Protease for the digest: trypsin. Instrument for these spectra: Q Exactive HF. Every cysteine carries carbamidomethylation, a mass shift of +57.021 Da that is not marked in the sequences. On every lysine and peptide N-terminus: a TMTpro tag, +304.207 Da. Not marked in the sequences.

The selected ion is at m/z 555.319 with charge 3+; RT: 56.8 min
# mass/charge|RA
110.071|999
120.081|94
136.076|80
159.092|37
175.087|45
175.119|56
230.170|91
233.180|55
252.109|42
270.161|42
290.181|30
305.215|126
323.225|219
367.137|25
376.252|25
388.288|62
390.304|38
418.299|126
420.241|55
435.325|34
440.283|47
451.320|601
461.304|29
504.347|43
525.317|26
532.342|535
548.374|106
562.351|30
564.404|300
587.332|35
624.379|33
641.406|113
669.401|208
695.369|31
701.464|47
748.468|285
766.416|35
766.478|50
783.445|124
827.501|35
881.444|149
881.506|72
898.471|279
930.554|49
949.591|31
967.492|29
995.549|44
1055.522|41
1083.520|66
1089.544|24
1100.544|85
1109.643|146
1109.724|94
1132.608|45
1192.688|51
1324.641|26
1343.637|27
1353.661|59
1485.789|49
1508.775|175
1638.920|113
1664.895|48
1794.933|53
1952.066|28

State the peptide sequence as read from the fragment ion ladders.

Precursor neutral mass is 1662.935 Da (m/z 555.319, charge state 3+).

y series (read from the C-terminus; start 19.018, water plus a proton):
y1 451.320: +432.302 = K(+304.21)
y2 564.404: +113.084 = L/I
y(n) 766.478: +202.074 = a gap that fits A + M, or D + S (order open)
y(n) 881.506: +115.028 = D
y(n) 995.549: +114.043 = N
y(n) 1132.608: +137.059 = H
Whole peptide (MH+) minus the last y ion: 531.33 = a gap that fits A + R, or L/I + N, or Q + V, after taking off the terminal +304.21 (order open)

The b-ion series, read from the N-terminus, with a start of 1.007 (one proton):
b1 418.299: +417.292 = L/I with the terminal +304.21
b2 532.342: +114.043 = N
b3 669.401: +137.059 = H
b4 783.445: +114.044 = N
b5 898.471: +115.026 = D
b(n) 1100.544: +202.073 = a gap that fits A + M, or D + S (order open)
Interval from the last b ion to the full peptide (MH+ less H2O): 545.39 = a gap that fits K(+304.21) + L/I (order open)

That gives LNHND(202.073 Da)LK; these steps do not settle the rest. Any L could be I.

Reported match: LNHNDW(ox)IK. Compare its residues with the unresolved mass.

202.073 = W(ox) (calculated 202.074)
The peptide's calculated mass is 1662.934 Da.

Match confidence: fairly high, 90%
Assignments: [(451.32, "y1"), (564.40, "y2"), (766.48, "y3"), (881.51, "y4"), (995.55, "y5"), (1132.61, "y6"), (418.30, "b1"), (532.34, "b2"), (669.40, "b3"), (783.45, "b4"), (898.47, "b5"), (1100.54, "b6"), (748.47, "y3-H2O"), (766.42, "b4-NH3"), (881.44, "b5-NH3"), (1083.52, "b6-NH3"), (390.30, "a1"), (504.35, "a2"), (641.41, "a3"), (252.11, "int. NH"), (367.14, "int. HND"), (110.07, "H immonium"), (159.09, "W immonium"), (305.22, "cleaved tag")]